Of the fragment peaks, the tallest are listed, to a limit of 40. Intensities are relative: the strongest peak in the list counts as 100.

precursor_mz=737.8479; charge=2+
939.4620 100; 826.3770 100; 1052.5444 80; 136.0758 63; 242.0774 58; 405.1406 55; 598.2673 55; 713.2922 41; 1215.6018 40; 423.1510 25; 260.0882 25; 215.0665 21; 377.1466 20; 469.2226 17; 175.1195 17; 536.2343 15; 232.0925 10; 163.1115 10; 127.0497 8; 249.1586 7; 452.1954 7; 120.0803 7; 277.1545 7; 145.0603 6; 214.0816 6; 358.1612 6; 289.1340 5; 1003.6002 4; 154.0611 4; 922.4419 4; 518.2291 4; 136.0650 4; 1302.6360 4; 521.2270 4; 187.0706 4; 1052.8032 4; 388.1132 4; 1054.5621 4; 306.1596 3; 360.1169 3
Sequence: [+57.0215]-DSYLILDEYMR
Confidence: 0.90
Matched intensity: 88%
Bond coverage: 10 of 10
Protein: S-adenosylmethionine-dependent nucleotide dehydratase RSAD2 (RSAD2, Q8WXG1)
Protein positions: 299-309
Protein's organism: Homo sapiens
Precursor neutral mass: 1473.681 Da
Stretches of unproven order: none
Ions assigned: 136.0758 [Imm-Y], 145.0603 [a1], 175.1195 [y1], 232.0925 [a2], 242.0774 [b2-H2O], 249.1586 [YL-CO internal], 260.0882 [b2], 277.1545 [YL internal], 289.1340 [y2-NH3], 306.1596 [y2], 358.1612 [LDE internal], 405.1406 [b3-H2O], 423.1510 [b3], 452.1954 [y3-NH3], 469.2226 [y3], 518.2291 [b4-H2O], 521.2270 [LDEY internal], 536.2343 [b4], 598.2673 [y4], 713.2922 [y5], 826.3770 [y6], 922.4419 [y7-NH3], 939.4620 [y7], 1052.5444 [y8], 1215.6018 [y9], 1302.6360 [y10]

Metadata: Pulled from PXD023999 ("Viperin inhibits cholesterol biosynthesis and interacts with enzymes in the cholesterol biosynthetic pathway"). Source species: Homo sapiens. The sample: strain: HEK293T; material: cells; genotype: 3x-FLAG-viperin overexpression; treatment: anti-FLAG pull-down; extract: anti-FLAG immunoprecipitation. Digestion of the proteins employed trypsin. Mass spectrometer Orbitrap Fusion, fragmentation HCD.